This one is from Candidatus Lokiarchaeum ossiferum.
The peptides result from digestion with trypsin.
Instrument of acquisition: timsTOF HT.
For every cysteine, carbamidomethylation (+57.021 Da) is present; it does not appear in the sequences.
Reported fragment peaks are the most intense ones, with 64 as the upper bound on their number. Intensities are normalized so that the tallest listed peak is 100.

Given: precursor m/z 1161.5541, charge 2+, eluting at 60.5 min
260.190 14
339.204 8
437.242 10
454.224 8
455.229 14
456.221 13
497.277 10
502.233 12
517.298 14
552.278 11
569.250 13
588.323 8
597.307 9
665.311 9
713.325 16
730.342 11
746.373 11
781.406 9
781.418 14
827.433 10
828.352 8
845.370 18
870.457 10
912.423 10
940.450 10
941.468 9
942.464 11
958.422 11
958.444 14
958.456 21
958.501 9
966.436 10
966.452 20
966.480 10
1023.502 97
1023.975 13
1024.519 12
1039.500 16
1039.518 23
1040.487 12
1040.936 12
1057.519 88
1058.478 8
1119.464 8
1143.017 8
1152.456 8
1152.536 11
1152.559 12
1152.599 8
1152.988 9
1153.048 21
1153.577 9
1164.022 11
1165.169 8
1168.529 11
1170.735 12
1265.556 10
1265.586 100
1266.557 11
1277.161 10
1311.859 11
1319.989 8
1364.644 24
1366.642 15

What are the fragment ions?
[(339.204, "PQL internal"), (502.233, "b4+"), (517.298, "y4+"), (597.307, "b5-H2O+"), (713.325, "b6-NH3+"), (730.342, "b6+"), (746.373, "y6+"), (828.352, "b7-NH3+"), (845.370, "b7+"), (940.450, "b8-H2O+"), (958.456, "b8+"), (966.452, "y8+"), (1023.502, "y18++"), (1039.518, "b9-H2O+"), (1040.487, "b9-NH3+"), (1057.519, "b9+"), (1152.536, "parent-H2O++"), (1153.048, "parent-NH3++"), (1168.529, "y10+"), (1265.586, "y11+"), (1364.644, "y12+")]

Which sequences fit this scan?
EFPQLDDIVPAMGYNDEQIK 99%

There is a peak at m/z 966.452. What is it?
The peak at m/z 966.452 is assigned to y8+, which represents the last 8 residues (GYNDEQIK), charge 1+.